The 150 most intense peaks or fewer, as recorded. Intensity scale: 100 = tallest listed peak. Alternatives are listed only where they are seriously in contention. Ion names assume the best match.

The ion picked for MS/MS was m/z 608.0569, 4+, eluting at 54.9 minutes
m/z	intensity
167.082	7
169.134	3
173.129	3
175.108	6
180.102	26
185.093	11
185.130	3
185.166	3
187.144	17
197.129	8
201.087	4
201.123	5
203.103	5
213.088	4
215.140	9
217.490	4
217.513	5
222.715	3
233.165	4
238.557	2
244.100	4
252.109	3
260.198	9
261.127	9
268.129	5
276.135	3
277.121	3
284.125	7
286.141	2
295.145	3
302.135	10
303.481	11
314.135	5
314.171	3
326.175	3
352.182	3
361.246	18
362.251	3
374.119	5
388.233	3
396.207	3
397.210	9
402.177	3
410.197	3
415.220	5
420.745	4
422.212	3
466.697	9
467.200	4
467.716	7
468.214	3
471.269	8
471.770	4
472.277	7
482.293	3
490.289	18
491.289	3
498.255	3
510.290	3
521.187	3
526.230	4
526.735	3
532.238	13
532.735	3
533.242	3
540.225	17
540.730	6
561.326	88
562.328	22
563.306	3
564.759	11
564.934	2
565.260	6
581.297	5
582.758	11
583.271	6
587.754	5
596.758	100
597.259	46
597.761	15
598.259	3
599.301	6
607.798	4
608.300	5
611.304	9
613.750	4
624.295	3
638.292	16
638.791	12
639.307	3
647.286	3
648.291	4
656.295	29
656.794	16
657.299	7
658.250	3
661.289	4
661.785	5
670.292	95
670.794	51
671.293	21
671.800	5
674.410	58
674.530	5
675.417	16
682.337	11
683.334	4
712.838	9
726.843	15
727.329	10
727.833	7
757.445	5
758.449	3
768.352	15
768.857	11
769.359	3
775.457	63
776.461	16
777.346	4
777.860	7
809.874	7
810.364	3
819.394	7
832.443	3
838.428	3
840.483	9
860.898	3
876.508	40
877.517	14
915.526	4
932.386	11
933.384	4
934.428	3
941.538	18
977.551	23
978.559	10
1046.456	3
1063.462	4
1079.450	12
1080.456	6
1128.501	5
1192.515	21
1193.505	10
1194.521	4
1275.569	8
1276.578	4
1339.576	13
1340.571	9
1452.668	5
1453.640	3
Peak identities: 260.20 y2 +IK, 361.25 y3 +T, 490.29 y4 +E, 561.33 y5 +A, 674.41 y6 +L, 775.46 y7 +T, 388.23 y7^2, 876.51 y8 +T, 977.55 y9 +T, 261.13 b2 +LM[Oxidation], 611.30 b5 +HNV, 682.34 b6 +A, 819.39 b7 +H, 410.20 b7^2, 934.43 b8 +D, 467.72 b8^2, 1063.46 b9 +E, 532.24 b9^2, 1192.52 b10 +E, 596.76 b10^2, 1339.58 b11 +F, 670.29 b11^2, 1452.67 b12 +I, 726.84 b12^2, 472.28 y4-H2O, 757.45 y7-H2O, 197.13 b2-CH4SO, 587.75 b10-H2O^2, 661.29 b11-H2O^2, 661.79 b11-NH3^2, 768.35 b13-H2O^2, 175.11 TT-CO internal, 185.09 TT-H2O internal, 185.13 LA internal, 187.14 IT-CO internal, 201.09 AE internal, 203.10 TT internal, 215.14 IT internal, 252.11 HN internal, 277.12 EF internal, 284.13 AET-H2O internal, 302.14 AET internal, 314.17 LAE internal, 374.12 DEE internal, 415.22 TLAE internal, 521.19 DEEF internal, 362.25 y3 isotope, 468.21 b8^2 isotope, 491.29 y4 isotope, 532.74 b9^2 isotope, 533.24 b9^2 2nd isotope, 562.33 y5 isotope, 597.26 b10^2 isotope, 597.76 b10^2 2nd isotope, 598.26 b10^2 3rd isotope, 670.79 b11^2 isotope, 671.29 b11^2 2nd isotope, 671.80 b11^2 3rd isotope, 675.42 y6 isotope, 683.33 b6 isotope, 758.45 y7-H2O isotope, 768.86 b13-H2O^2 isotope, 769.36 b13-H2O^2 2nd isotope, 776.46 y7 isotope, 877.52 y8 isotope, 978.56 y9 isotope, 1340.57 b11 isotope
Best candidate: LM[Oxidation]HNVAHDEEFITTTLAETIK
Certainty: very high
PTMs: oxidation on M2; Bonds covered: 16 of 20; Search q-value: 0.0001; Measured neutral mass: 2428.198 Da; Order not shown by the fragments: L1-M2, H3-V5, I20-K21

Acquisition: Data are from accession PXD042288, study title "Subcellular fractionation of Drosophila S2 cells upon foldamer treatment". The sample comes from Drosophila melanogaster. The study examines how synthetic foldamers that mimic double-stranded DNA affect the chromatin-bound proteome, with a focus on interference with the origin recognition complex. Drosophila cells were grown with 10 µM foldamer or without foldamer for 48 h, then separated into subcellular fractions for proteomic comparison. Experimental condition: material: cultured cells; medium: Schneider's Drosophila medium; time: 48 h. Digestion was done with trypsin. The spectra come from Q Exactive HF, and fragmentation was by HCD.